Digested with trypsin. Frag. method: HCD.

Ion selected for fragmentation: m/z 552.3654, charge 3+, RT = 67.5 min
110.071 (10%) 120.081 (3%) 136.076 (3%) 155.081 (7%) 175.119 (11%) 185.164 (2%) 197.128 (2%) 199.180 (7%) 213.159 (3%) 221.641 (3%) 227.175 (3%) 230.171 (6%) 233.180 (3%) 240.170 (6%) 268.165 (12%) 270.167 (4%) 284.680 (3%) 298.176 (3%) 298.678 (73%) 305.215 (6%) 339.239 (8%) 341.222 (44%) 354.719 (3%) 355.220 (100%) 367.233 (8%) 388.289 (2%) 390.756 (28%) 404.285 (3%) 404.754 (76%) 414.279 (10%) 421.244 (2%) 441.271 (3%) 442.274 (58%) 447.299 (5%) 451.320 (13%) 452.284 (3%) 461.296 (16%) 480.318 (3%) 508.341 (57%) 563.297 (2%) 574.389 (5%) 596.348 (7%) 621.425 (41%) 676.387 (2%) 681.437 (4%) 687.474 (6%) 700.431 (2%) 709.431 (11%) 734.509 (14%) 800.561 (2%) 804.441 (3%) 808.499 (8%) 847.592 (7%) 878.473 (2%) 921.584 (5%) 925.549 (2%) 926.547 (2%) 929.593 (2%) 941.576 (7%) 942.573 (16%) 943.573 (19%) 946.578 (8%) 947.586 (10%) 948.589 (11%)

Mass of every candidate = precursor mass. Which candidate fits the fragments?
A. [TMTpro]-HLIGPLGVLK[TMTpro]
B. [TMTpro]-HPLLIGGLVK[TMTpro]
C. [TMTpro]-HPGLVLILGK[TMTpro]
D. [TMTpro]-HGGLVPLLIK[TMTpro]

C. Count of matched b and y ions: 3 for A, 4 for B, 16 for C and 3 for D.

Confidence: secure, 99%
Ions assigned:
| m/z | ion |
|---|---|
| 110.071 | Imm-H |
| 155.081 | internal PG |
| 185.164 | internal LV-28 |
| 199.180 | internal LI-28 |
| 213.159 | internal LV |
| 221.641 | b1^2 |
| 227.175 | internal LI |
| 268.165 | internal PGL |
| 270.167 | b2^2 |
| 298.678 | b3^2 |
| 305.215 | intact tag |
| 355.220 | b4^2 |
| 367.233 | internal PGLV |
| 404.754 | b5^2 |
| 414.279 | a1 |
| 442.274 | b1 |
| 451.320 | y1 |
| 461.296 | b6^2 |
| 480.318 | internal PGLVL |
| 508.341 | y2 |
| 596.348 | b3 |
| 621.425 | y3 |
| 681.437 | a4 |
| 709.431 | b4 |
| 734.509 | y4 |
| 808.499 | b5 |
| 847.592 | y5 |
| 921.584 | b6 |